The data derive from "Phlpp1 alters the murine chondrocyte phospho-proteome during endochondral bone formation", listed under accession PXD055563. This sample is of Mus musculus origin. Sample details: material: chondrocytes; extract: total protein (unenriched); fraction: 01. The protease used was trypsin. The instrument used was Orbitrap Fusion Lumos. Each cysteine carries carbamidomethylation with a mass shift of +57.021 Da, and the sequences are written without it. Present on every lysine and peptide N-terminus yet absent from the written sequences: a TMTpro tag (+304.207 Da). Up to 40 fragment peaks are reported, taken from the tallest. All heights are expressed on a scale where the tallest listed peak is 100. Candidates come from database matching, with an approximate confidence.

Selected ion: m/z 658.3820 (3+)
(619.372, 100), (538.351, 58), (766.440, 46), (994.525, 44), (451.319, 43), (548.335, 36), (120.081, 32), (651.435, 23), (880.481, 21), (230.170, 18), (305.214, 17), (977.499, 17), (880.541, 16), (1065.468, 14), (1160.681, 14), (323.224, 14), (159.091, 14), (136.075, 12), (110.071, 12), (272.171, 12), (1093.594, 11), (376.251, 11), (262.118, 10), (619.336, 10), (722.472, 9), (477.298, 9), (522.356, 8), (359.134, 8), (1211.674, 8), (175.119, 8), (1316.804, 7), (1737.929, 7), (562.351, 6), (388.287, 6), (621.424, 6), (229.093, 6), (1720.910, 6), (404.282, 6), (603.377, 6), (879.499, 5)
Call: ATAAFNNVGTAISK
Confidence: high, 99%
Modified residues: only the fixed ones; Elemental formula: C75[13C]14H147N19[15N]4O26; Theoretical neutral mass: 1972.1239 Da; Precursor error: +0.2 ppm; Intensity explained: 71%; Bonds covered: 12 of 13; Taxon: Mus musculus; Observed mass: 1972.124 Da
Ions assigned:
(619.372, 100) (b4), (538.351, 58) (y2), (766.440, 46) (b5), (994.525, 44) (b7), (451.319, 43) (y1), (548.335, 36) (b3), (120.081, 32) (imm(F)), (651.435, 23) (y3), (880.481, 21) (b6), (230.170, 18) (none), (305.214, 17) (tag ion), (977.499, 17) (b7-NH3), (880.541, 16) (y6), (1065.468, 14) (none), (1160.681, 14) (none), (323.224, 14) (none), (159.091, 14) (none), (136.075, 12) (none), (110.071, 12) (none), (272.171, 12) (none), (1093.594, 11) (b8), (376.251, 11) (b1), (262.118, 10) (int. FN), (619.336, 10) (none), (722.472, 9) (y4), (477.298, 9) (b2), (522.356, 8) (none), (359.134, 8) (none), (1211.674, 8) (none), (175.119, 8) (none), (1316.804, 7) (none), (1737.929, 7) (none), (562.351, 6) (none), (388.287, 6) (none), (621.424, 6) (none), (229.093, 6) (int. NN), (1720.910, 6) (none), (404.282, 6) (none), (603.377, 6) (none), (879.499, 5) (none)